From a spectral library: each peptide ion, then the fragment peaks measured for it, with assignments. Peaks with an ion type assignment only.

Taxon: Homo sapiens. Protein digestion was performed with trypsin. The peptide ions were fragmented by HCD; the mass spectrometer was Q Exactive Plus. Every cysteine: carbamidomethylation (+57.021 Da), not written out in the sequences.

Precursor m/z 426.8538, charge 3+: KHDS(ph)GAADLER
```text
175.119	1.00 y1
417.245	0.75 y3
532.273	0.57 y4
304.162	0.38 y2
110.071	0.34 imm(H)
603.310	0.28 y5
158.092	0.20 y1-17
112.087	0.17 imm(R-17)
287.134	0.17 y2-17
578.270	0.16 b6-98
507.231	0.16 b5-98
253.094	0.16 int HD
254.117	0.15 b5-98^2
187.071	0.11 int AD
289.637	0.11 b6-98^2
243.134	0.09 int LE
266.160	0.09 b2
249.134	0.08 b2-17
215.139	0.05 int LE-28
515.244	0.05 y4-17
```
P(correct): 99%

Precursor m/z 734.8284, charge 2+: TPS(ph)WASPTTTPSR
```text
175.118	1.00 y1
759.401	0.69 y7
846.426	0.54 y8
199.107	0.51 b2
159.091	0.43 imm(W)
917.465	0.41 y9
171.112	0.38 a2
268.130	0.36 b3-98
112.087	0.21 imm(R-17)
342.177	0.14 y3-17
```
P(correct): 95%